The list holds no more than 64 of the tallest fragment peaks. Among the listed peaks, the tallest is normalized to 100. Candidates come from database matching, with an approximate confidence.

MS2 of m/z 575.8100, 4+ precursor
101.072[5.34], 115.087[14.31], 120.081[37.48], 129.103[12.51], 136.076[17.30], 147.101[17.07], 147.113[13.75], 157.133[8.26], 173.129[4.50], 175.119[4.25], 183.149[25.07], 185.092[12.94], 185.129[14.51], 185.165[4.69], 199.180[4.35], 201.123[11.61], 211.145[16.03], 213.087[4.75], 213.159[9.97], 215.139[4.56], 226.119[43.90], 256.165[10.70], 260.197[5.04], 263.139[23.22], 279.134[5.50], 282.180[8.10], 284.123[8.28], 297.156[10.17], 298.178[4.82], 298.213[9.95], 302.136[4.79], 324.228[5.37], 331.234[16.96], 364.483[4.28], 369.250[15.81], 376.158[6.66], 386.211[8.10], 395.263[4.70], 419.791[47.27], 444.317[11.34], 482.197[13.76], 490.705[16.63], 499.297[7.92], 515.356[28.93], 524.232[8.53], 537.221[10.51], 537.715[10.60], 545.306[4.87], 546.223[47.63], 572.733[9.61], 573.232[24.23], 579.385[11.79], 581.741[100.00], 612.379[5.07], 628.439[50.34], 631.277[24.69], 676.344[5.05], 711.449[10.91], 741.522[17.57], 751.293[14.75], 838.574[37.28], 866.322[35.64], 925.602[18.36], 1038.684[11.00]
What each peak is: 147.113 y1 +K, 260.197 y2 +L, 331.234 y3 +A, 444.317 y4 +I, 515.356 y5 +A, 628.439 y6 +I, 741.522 y7 +L, 838.574 y8 +P, 419.791 y8++, 925.602 y9 +S, 1038.684 y10 +L, 213.087 b2 +DP, 866.322 b8, 482.197 b9++ +P, 546.223 b10++ +Q, 581.741 b11++ +A, 631.277 b12++ +V, 129.103 y1-H2O, 537.221 b10-H2O++, 537.715 b10-NH3++, 572.733 b11-H2O++, 573.232 b11-NH3++, 185.092 a2, 157.133 IA-CO internal, 173.129 LS-CO internal, 183.149 PL-CO internal, 185.129 IA internal, 185.165 VL-CO internal, 201.123 LS internal, 211.145 PL internal, 213.159 VL internal, 226.119 PQ internal, 256.165 AIA internal, 297.156 PQA internal, 298.178 LSP internal, 298.213 LIA internal, 324.228 PLI internal, 369.250 IAIA internal, 395.263 PLIA internal, 579.385 PLIAIA internal, 101.072 imm. Q
Call: DPSGHDQEPQAVLSPLIAIALK as its M+1 isotope 0.90
Elemental formula: C102H167N27O33
Calculated monoisotopic mass: 2298.2220 Da
Explained intensity: 76%
Protein's organism: Homo sapiens

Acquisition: Sample source (organism): Homo sapiens. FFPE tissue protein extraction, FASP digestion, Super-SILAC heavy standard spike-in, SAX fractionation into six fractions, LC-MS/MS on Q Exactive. Experimental condition: material: prostate tissue, formalin-fixed paraffin-embedded; method: Super-SILAC spike-in standard, SAX fractionation, Q Exactive; extract: whole cell protein extract, FASP digest. Proteins were subjected to digestion with trypsin. Spectra were acquired by HCD fragmentation.